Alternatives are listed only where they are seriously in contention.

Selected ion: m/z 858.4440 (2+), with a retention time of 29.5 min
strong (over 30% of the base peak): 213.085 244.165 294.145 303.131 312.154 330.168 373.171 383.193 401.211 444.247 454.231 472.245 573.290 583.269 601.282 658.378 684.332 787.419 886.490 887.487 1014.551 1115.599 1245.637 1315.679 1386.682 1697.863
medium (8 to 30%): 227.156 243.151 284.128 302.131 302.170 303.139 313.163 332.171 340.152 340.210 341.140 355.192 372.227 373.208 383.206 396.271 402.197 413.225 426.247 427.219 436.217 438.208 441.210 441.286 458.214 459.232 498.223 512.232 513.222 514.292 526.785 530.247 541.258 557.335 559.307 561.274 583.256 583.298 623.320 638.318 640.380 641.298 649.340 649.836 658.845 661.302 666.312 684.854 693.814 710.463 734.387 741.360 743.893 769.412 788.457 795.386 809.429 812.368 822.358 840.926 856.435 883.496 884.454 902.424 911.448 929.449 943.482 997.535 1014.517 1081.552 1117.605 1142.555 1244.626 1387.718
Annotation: 244.165 y2 +PK, 373.208 y3 +E, 444.247 y4 +A, 557.335 y5 +I, 658.378 y6 +T, 787.419 y7 +E, 886.490 y8 +V, 1014.551 y9 +Q, 1115.599 y10 +T, 1244.626 y11 +E, 1315.679 y12 +A, 330.168 b3 +ETV, 401.211 b4 +A, 472.245 b5 +A, 601.282 b6 +E, 929.449 b9 +TQV, 355.192 y3-H2O, 427.219 y4-NH3, 769.412 y7-H2O, 997.535 y9-NH3, 649.340 y12-H2O++, 649.836 y12-NH3++, 684.854 y13-H2O++, 734.387 y14-H2O++, 213.085 b2-H2O, 312.154 b3-H2O, 383.193 b4-H2O, 454.231 b5-H2O, 583.269 b6-H2O, 684.332 b7-H2O, 812.368 b8-H2O, 911.448 b9-H2O, 302.170 a3, 573.290 a6, 373.171 int. AAET, 1245.637 y11 M+1
Suggested sequence: ETVAAETQVETIAEPK (0.99)
Modifications: none
Chemical formula: C73H122N18O29
Precursor mass error: +6.4 ppm
Backbone bonds with an ion: 12 of 15
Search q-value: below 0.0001
Organism: Brucella abortus
Stretches of unproven order: E1-V3, P15-K16

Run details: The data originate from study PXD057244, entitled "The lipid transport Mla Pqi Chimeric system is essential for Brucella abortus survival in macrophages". Derived from Brucella abortus. Sample conditions: material: cell lysate; extract: Strep-tag affinity pull-down of MpcA (MagStrep XT beads). Proteins were proteolysed with trypsin. For these measurements the instrument was timsTOF Pro.